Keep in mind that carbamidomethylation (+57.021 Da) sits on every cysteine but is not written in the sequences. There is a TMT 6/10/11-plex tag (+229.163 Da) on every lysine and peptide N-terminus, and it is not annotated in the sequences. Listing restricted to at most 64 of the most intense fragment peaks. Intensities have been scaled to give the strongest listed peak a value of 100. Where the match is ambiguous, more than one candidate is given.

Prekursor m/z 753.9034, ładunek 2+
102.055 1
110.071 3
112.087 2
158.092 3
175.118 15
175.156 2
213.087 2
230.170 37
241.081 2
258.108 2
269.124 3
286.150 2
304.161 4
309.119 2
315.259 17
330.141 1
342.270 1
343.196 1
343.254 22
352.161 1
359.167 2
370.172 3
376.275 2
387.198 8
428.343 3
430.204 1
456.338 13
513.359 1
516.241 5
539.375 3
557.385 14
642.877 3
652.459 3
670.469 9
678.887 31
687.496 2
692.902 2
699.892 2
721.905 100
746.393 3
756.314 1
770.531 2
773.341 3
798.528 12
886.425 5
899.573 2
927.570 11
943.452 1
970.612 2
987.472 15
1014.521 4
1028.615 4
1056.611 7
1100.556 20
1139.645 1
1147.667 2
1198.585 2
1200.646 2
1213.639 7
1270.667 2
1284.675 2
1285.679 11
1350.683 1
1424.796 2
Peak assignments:
imm. E	102.055
imm. R-NH3	112.087
y1-NH3	158.092
y1	175.118
tag ion	230.170
y2-H2O	286.150
y2	304.161
a1	315.259
int. TLQ	343.196
b1	343.254
y3-CH4SO	387.198
a2	428.343
b2	456.338
y4-CH4SO	516.241
b3-H2O	539.375
b3	557.385
b4-H2O	652.459
b4	670.469
precursor-CH4SO²⁺	721.905
a5	770.531
y6-CH4SO	773.341
b5	798.528
y7-CH4SO	886.425
a6	899.573
b6	927.570
y8-CH4SO	987.472
a7	1028.615
b7	1056.611
y9-CH4SO	1100.556
b8-CH4SO	1139.645
Best candidate: IITLQEEM[Oxidation]ER (confidence 99%)
Modified residues: oxidation on M8
Molecular formula: C61[13C]4H112N15[15N]O22S
Error: -2.6 ppm
Bonds covered: 9 of 9
Source protein: Protein RUFY3 (Rufy3, Q9D394)
Species: Mus musculus
Precursor neutral mass: 1505.792 Da

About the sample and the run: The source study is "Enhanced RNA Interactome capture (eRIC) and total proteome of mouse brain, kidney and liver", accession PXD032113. Biological source: Mus musculus. The peptides come from proteins digested with trypsin. Analysis was carried out on Orbitrap Fusion Lumos.